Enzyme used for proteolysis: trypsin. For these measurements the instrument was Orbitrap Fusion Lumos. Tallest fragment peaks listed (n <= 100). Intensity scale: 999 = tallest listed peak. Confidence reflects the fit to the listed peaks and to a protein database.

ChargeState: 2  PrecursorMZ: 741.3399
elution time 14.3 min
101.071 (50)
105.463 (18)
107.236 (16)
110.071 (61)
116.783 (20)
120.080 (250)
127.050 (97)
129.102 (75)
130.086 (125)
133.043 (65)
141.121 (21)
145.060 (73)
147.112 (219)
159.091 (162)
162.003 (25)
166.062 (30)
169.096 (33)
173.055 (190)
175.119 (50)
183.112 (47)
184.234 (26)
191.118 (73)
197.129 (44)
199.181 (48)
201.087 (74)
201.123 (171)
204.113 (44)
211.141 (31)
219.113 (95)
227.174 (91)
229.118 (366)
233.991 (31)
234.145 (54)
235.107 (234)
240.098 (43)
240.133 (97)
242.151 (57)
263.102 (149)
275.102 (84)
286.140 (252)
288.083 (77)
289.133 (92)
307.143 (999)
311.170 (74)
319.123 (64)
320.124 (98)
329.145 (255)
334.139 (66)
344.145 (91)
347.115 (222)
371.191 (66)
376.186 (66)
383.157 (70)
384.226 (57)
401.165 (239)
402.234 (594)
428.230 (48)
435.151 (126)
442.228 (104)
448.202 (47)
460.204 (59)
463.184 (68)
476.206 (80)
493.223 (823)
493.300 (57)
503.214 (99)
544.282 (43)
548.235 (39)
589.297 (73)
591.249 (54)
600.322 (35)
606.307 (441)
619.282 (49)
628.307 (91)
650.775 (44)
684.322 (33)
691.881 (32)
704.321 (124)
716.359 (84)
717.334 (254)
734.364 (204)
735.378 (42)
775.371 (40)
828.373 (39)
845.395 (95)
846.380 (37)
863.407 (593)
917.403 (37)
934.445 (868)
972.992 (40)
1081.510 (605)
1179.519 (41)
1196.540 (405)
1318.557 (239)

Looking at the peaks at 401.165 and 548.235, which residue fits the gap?
It works out to 147.070, which fits phenylalanine (F) (residue mass 147.068).

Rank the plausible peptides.
GDLDFAEQLWC(cam)K
Confidence: high, 99%
Runners-up: none

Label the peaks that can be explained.
101.071 is immonium Q; 120.080 is immonium F; 129.102 is y1-H2O; 130.086 is y1-NH3; 133.043 is immonium C(cam); 145.060 is a2; 147.112 is y1; 159.091 is immonium W; 173.055 is b2; 191.118 is internal-FA-CO; 201.087 is internal-AE; 201.123 is internal-DL-CO; 219.113 is internal-FA; 229.118 is internal-DL; 235.107 is internal-DF-CO; 242.151 is internal-QL; 263.102 is internal-DF; 286.140 is b3; 289.133 is y2-H2O; 307.143 is y2; 319.123 is internal-WC(cam)-CO; 329.145 is internal-AEQ; 334.139 is internal-DFA; 344.145 is internal-DLD; 347.115 is internal-WC(cam); 371.191 is internal-EQL; 376.186 is internal-LDF; 383.157 is b4-H2O; 401.165 is b4; 428.230 is internal-QLW; 442.228 is internal-AEQL; 460.204 is internal-LWC(cam); 463.184 is internal-DFAE; 493.223 is y3; 548.235 is b5; 606.307 is y4; 704.321 is y11-NH3 2+; 717.334 is y5-NH3; 734.364 is y5; 845.395 is y6-H2O; 846.380 is y6-NH3; 863.407 is y6; 934.445 is y7; 1081.510 is y8; 1179.519 is y9-NH3; 1196.540 is y9